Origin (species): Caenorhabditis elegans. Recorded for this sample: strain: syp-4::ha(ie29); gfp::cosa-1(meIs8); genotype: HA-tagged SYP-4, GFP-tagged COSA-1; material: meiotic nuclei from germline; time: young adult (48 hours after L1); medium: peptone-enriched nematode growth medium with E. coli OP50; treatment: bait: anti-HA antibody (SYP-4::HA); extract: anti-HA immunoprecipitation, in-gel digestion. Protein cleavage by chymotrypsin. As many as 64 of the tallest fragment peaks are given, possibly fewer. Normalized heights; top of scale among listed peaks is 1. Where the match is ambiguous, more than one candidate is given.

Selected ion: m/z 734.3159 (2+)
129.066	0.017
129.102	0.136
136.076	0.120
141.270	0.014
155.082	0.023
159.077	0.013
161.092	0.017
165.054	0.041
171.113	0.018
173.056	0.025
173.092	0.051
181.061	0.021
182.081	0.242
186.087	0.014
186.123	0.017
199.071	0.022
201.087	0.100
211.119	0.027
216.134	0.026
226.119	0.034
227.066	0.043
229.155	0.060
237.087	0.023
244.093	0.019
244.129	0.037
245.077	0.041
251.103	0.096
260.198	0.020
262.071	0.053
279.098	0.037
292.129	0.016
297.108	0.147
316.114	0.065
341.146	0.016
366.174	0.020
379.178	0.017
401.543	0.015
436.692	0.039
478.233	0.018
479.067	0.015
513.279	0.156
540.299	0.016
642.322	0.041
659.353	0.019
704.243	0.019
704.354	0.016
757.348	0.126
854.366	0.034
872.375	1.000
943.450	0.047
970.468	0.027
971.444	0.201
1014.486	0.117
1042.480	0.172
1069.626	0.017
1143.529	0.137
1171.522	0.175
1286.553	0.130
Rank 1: ARVADEDDVAEDY 0.99
Mods: none
Chemical formula: C60H90N16O27
Calculated monoisotopic mass: 1466.6161 Da
Precursor mass error: +0.8 ppm
Matched intensity: 78%
Bond coverage: 8 of 12
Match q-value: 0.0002
From protein: Serum response factor-binding protein 1 (CELE_F18C12.3, G5EFM7)
Residues: 27-39
Specificity: one end was not made by the enzyme
Assignments: immonium Y 136.076; internal-VA 171.113; internal-AE-CO 173.092; y1 182.081; internal-AE 201.087; b2-NH3 211.119; internal-DE-H2O 227.066; internal-DE 245.077; y2-H2O 279.098; y2 297.108; internal-ADE 316.114; b7 2+ 379.178; b8 2+ 436.692; b5 513.279; b6 642.322; b7 757.348; b8-H2O 854.366; b8 872.375; a9 943.450; b9 971.444; a10 1014.486; b10 1042.480; a11 1143.529; b11 1171.522; b12 1286.553